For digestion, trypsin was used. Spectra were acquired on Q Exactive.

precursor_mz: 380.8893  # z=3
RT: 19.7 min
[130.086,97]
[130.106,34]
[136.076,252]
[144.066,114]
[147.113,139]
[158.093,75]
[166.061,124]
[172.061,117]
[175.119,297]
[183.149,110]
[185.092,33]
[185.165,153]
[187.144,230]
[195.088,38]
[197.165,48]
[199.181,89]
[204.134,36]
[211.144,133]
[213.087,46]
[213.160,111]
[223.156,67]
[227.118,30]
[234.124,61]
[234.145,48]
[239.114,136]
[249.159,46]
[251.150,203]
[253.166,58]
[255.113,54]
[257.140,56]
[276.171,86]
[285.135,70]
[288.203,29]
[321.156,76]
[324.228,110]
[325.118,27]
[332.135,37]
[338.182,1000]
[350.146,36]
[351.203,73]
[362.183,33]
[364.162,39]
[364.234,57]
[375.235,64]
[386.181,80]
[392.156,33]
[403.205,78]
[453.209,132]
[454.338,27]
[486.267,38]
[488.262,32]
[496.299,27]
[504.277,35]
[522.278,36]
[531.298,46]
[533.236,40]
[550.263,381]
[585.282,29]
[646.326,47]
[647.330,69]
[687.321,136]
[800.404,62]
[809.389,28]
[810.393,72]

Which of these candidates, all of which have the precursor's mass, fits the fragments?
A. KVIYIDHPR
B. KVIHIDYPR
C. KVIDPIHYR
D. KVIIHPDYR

Option D. Matched b and y fragment ions: 2 for A, 3 for B, 3 for C and 7 for D.

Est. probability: 99%
Ions assigned: y1 at 175.119 | y2 at 338.182 | y3 at 453.209 | y4 at 550.263 | y5 at 687.321 | y6 at 800.404 | b4 at 454.338 | y1-NH3 at 158.093 | y2-NH3 at 321.156 | y4-NH3 at 533.236 | b2-NH3 at 211.144 | b3-NH3 at 324.228 | internal PD-CO at 185.092 | internal VI-CO at 185.165 | internal PD at 213.087 | internal VI at 213.160 | internal IH-CO at 223.156 | internal IH at 251.150 | internal HPD at 350.146 | internal IIH at 364.234 | immonium Y at 136.076